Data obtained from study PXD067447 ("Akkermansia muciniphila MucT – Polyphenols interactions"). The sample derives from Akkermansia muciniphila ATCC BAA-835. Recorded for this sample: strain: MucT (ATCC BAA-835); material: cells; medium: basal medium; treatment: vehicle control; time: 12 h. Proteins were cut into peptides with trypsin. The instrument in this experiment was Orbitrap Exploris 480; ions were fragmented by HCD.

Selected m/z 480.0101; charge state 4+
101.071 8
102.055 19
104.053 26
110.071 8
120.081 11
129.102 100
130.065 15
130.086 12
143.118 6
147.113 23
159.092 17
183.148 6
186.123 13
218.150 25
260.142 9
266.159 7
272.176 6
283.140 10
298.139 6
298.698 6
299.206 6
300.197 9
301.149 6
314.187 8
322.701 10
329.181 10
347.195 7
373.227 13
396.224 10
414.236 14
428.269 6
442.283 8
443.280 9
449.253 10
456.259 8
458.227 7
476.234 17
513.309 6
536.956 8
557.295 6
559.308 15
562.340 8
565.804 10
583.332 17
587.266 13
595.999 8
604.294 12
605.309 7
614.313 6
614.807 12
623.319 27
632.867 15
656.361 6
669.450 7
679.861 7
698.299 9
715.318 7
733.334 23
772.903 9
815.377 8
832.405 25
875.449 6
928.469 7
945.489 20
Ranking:
1. MKIWLDGKLVEQEEAK | 99%
Modified residues: none; Calculated mass: 1916.0077 Da; Mass error: +1.9 ppm; Explained intensity: 68%; Cleavages seen: 14 of 15; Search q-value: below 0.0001
Annotated peaks:
y1 147.11
y2 218.15
y3 347.20
y4 476.23
y5 604.29
y6 733.33
y7 832.41
y8 945.49
y10++ 565.80
y11++ 623.32
y12++ 679.86
y13++ 772.90
y15+++ 596.00
b2 260.14
b3 373.23
b4 559.31
y1-H2O 129.10
y1-NH3 130.09
y3-H2O 329.18
y4-H2O 458.23
y5-NH3 587.27
y7-NH3 815.38
y8-NH3 928.47
y10-NH3++ 557.30
y11-H2O++ 614.31
y11-NH3++ 614.81
internal GK 186.12
internal GKL 299.21
internal DGK 301.15
internal LDGK 414.24
internal KIW 428.27
Imm-Q 101.07
Imm-E 102.06
Imm-M 104.05
Imm-W 159.09